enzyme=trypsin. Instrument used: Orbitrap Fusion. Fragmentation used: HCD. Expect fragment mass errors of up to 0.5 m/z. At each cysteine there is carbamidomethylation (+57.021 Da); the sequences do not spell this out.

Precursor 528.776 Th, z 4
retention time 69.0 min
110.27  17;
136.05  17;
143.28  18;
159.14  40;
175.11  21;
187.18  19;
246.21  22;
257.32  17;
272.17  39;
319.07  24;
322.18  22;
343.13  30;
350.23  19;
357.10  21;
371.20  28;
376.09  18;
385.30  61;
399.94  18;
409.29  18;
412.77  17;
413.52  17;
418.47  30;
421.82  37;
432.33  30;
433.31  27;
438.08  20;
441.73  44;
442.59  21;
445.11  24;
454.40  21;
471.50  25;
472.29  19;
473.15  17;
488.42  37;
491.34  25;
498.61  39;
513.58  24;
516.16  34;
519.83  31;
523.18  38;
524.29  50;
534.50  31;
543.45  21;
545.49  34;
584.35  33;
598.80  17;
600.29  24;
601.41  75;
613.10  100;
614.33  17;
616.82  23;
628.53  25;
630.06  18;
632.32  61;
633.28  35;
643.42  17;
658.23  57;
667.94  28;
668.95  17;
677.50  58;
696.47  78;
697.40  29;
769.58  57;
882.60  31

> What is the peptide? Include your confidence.
* IRDSEGTEGWVLHSLLSGR | 99%

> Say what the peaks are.
* 110.27 = immonium H
* 159.14 = immonium W
* 175.11 = y1
* 319.07 = y3
* 385.30 = b3
* 409.29 = y11+++
* 432.33 = y4
* 445.11 = b8++
* 454.40 = b4-H2O
* 491.34 = y9++
* 545.49 = y5
* 584.35 = y10++
* 601.41 = b5
* 613.10 = y11++
* 632.32 = y6
* 658.23 = b6
* 677.50 = y12++
* 769.58 = y7
* 882.60 = y8

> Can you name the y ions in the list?
y1, y3, y4, y5, y6, y7, y8, y9, y10, y11 and y12.